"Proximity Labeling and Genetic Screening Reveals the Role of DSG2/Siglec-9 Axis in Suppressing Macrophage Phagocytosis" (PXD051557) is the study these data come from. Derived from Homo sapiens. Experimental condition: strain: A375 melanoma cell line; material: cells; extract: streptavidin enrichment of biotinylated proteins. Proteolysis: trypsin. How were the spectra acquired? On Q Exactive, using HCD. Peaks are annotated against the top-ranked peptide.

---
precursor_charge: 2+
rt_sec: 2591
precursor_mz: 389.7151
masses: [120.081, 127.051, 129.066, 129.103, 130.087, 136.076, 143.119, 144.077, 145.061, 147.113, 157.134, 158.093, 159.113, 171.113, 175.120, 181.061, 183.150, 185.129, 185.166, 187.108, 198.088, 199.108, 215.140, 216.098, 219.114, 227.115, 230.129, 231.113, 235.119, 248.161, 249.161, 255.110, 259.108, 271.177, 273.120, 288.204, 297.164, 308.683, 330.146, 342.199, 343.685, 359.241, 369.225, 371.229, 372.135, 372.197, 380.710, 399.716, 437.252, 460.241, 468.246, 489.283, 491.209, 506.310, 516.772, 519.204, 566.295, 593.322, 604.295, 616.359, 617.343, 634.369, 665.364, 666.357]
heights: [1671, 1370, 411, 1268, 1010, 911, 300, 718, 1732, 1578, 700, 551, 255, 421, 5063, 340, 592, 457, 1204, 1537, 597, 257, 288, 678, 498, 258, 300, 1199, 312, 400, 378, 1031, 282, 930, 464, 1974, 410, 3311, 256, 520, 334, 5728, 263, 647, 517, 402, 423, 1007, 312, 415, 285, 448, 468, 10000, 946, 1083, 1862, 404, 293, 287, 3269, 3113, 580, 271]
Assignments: 175.120 y1 | 288.204 y2 | 359.241 y3 | 506.310 y4 | 634.369 y5 | 145.061 b2 | 273.120 b3 | 158.093 y1-NH3 | 271.177 y2-NH3 | 489.283 y4-NH3 | 617.343 y5-NH3 | 127.051 b2-H2O | 255.110 b3-H2O | 380.710 parent-H2O^2 | 157.134 AI-CO internal | 185.129 AI internal | 198.088 SQ-H2O internal | 216.098 SQ internal | 219.114 FA internal | 120.081 imm F
Match: GSQFAIR
Estimated confidence: secure, 99%
Modifications: none
Bonds covered: 5 of 6
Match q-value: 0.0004
Residues whose order the peaks leave open: G1-S2